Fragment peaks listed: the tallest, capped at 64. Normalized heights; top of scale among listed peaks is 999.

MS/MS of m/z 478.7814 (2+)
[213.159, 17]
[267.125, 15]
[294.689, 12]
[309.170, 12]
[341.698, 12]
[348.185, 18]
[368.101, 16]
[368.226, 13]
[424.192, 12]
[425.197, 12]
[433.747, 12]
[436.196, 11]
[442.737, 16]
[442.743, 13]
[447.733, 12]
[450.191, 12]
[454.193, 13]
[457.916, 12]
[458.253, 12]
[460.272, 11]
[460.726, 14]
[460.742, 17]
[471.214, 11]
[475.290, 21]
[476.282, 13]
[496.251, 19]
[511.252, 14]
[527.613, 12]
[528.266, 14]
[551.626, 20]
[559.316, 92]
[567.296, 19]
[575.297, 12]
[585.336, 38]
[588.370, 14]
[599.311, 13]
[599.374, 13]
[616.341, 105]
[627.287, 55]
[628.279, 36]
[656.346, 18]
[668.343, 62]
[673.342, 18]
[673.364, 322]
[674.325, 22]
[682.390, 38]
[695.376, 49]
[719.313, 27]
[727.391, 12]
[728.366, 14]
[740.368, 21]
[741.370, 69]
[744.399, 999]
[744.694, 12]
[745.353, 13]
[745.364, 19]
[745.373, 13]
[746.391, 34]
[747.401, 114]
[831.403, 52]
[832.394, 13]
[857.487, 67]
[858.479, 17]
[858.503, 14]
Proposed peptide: VIAGGPISSR
ID confidence: confident
Competing matches: none found
PTMs: none; Elemental formula: C41H73N13O13; Theoretical neutral mass: 955.5451 Da; Backbone bonds with an ion: 5 of 9; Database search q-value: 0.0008; Observed mass: 955.548 Da
Matched peaks: 744.399 is y8, 673.364 is y7, 616.341 is y6, 559.316 is y5, 857.487 is y9, 656.346 is y7-NH3, 213.159 is b2, 599.311 is y6-NH3

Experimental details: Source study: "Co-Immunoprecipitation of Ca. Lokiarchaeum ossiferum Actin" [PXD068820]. Sample species: Candidatus Lokiarchaeum ossiferum. Conditions of this sample: material: formaldehyde-crosslinked cell lysate; treatment: IgG beads (control); extract: immunoprecipitation, on-bead digest. Digestion enzyme: trypsin. Analysis was carried out on timsTOF HT.